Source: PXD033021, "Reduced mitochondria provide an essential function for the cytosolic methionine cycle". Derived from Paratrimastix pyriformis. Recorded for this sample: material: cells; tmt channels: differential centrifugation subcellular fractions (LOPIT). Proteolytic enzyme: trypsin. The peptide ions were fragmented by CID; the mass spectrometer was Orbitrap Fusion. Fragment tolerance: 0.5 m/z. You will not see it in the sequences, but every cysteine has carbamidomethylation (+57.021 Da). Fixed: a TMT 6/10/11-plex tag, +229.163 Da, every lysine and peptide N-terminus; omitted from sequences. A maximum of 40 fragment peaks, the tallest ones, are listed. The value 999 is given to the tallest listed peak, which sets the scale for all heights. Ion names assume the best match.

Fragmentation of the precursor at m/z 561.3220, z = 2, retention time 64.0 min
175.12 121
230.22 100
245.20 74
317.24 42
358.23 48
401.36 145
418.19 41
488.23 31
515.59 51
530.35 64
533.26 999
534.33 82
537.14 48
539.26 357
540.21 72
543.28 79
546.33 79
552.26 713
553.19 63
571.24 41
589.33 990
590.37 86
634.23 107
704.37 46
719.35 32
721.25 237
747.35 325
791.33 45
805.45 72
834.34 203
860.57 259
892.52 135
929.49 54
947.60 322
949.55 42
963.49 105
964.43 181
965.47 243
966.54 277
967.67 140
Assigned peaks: b3 at 533.26, y5 at 589.33, parent-H2O++ at 552.26, b5 at 747.35, b7 at 947.60, b6 at 860.57, y1 at 175.12, b4 at 634.23, y5 M+1 at 590.37, b3 M+1 at 534.33, y7 at 805.45, b7-H2O at 929.49, y3-NH3 at 358.23, y6 at 704.37, b1 at 317.24, b2 at 418.19, a5 at 719.35, y4 at 488.23
Proposed sequence: STDTLLSR
Assignment confidence: confident, 99%
Modified residues: only the fixed ones | Molecular formula: C44[13C]4H85N12[15N]O17 | Calculated mass: 1120.6291 Da | Share of listed intensity explained: 61% | Organism: Paratrimastix pyriformis | Measured neutral mass: 1120.629 Da